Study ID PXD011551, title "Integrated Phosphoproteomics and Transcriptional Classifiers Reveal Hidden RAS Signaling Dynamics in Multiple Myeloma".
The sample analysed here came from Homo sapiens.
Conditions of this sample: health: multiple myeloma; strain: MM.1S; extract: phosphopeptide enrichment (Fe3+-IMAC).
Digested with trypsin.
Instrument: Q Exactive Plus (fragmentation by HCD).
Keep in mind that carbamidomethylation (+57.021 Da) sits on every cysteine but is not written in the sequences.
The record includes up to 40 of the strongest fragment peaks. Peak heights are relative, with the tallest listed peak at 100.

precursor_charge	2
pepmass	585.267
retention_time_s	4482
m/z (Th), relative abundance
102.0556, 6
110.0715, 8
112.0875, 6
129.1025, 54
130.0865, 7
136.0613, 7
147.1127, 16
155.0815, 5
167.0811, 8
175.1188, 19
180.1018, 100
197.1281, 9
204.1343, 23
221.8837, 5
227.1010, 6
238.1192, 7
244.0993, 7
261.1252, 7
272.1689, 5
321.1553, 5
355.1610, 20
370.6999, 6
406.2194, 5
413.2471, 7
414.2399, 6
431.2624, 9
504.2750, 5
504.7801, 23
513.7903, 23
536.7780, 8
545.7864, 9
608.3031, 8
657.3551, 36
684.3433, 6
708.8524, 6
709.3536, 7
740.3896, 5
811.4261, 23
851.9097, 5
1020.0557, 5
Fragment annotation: y1 (147.1127) | y2 (204.1343) | y4 (431.2624) | y6 (657.3551) | b2 (261.1252) | y1-H2O (129.1025) | y1-NH3 (130.0865) | y4-H2O (413.2471) | y4-NH3 (414.2399) | y7-H3PO4 (740.3896) | y7-H3PO4(2+) (370.6999) | y8-H3PO4 (811.4261) | y8-H3PO4(2+) (406.2194) | b2-CH4SO (197.1281) | internal PEQ (355.1610) | imm E (102.0556)
Candidate: IM[Oxidation]AT[Phospho]PEQVGK (99%)
Mods: oxidation on M2 and phosphorylation on T4; Elemental formula: C46H81N12O19PS; Monoisotopic mass: 1168.5199 Da; Share of listed intensity explained: 45%; Cleavages seen: 5 of 9; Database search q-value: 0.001; Protein's organism: Homo sapiens; Residues the ladder does not order: I1-M2, A3-T4, P5-E6, Q7-V8